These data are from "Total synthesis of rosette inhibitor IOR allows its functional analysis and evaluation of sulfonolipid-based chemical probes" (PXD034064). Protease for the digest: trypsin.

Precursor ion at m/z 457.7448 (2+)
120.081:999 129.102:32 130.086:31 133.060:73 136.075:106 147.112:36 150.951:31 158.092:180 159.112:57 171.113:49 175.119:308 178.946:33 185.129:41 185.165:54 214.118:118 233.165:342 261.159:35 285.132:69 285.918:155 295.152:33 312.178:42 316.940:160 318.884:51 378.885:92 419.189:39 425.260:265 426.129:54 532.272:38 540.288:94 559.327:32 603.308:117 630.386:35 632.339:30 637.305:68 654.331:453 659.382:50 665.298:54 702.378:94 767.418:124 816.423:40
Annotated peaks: 175.119: y1 +R, 312.178: y2 +H, 425.260: y3 +L, 540.288: y4 +D, 654.331: y5 +N, 767.418: y6 +L, 261.159: b2 +FL, 603.308: b5 +NDL, 158.092: y1-NH3, 295.152: y2-NH3, 637.305: y5-NH3, 233.165: a2, 120.081: imm F
Peptide candidates:
#1 FLNDLHR, almost certain, 99%
Calculated mass: 913.4770 Da
Mass error: -2.1 ppm
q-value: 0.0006
Source protein: Dynein heavy chain isotype 7C (PTSG_07567, F2UH49)
Organism: Salpingoeca rosetta
Order not shown by the fragments: none
Another precursor seems to contribute: VNVALEDR [z=2] - 214.118: b2, 419.189: y3, 532.272: y4, 702.378: y6, 816.423: y7